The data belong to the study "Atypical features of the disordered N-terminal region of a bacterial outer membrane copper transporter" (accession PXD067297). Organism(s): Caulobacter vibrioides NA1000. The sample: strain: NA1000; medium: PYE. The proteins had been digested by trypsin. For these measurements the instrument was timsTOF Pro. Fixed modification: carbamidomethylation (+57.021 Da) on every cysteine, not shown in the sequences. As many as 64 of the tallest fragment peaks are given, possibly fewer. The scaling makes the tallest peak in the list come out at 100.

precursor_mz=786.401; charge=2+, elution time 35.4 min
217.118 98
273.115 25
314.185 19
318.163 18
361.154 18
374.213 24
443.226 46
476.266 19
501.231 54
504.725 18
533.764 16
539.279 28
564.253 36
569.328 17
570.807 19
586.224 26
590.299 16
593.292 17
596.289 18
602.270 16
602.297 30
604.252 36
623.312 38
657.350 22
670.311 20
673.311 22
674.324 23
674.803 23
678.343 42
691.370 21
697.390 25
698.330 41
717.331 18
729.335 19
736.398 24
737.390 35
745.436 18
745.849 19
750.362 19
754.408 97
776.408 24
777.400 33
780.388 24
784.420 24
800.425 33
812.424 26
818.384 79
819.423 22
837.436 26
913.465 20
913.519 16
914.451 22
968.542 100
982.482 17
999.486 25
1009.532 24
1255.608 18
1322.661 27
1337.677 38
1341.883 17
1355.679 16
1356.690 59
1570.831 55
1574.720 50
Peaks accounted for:
- y2+ +PT, 217.118
- y3+ +T, 318.163
- y6+ +GND, 604.252
- y7+ +L, 717.331
- y8+ +T, 818.384
- b5+, 443.226
- b8+ +PTL, 754.408
- b10+ +TL, 968.542
- b14+, 1355.679
- y9-H2O+, 913.465
- y9-NH3+, 914.451
- b7-H2O+, 623.312
- b8-H2O+, 736.398
- b8-NH3+, 737.390
- b9-H2O+, 837.436
- b14-H2O+, 1337.677
- p-H2O++, 777.400
Putative peptide: AVGQSPTLTLGNDTPT
Chance of being right: 90%
PTMs: none | Molecular formula: C66H110N18O26 | Calculated monoisotopic mass: 1570.7839 Da | Share of listed intensity explained: 38% | Backbone bonds with an ion: 6 of 15 | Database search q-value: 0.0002 | Source protein: DNA recombination protein RmuC homolog (CCNA_00272, A0A0H3C465) | Protein positions: 414-429 | Order not shown by the fragments: A1-S5, P6-L8, G11-D13, P15-T16